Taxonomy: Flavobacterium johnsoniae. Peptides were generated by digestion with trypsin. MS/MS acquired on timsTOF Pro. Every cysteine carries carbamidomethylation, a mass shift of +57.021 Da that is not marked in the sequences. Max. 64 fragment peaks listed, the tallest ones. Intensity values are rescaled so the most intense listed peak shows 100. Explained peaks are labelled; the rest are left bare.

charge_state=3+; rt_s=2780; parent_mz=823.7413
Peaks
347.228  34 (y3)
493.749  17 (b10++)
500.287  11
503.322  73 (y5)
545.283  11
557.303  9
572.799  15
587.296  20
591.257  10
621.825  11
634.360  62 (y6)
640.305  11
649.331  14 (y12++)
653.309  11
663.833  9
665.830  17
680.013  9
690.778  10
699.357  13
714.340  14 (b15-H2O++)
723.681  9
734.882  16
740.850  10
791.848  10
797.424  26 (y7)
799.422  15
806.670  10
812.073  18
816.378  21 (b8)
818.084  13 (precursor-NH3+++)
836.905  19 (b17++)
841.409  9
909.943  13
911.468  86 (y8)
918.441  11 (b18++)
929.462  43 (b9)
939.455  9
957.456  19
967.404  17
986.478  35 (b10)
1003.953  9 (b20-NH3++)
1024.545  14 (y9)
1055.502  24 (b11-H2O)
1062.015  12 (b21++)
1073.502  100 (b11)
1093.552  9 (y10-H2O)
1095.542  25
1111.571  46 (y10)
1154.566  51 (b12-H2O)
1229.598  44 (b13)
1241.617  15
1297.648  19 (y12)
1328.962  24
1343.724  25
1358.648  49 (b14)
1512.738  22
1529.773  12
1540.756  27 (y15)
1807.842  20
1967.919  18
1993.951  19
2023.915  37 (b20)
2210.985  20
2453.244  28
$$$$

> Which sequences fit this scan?
1. VDDTKADALGSVGESLNYMGVSLK, almost certain, 99%

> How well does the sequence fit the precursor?
The mass error is -3.4 ppm, as the calculated m/z is 823.7441.

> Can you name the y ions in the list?
y3, y5, y6, y7, y8, y9, y10, y12 and y15.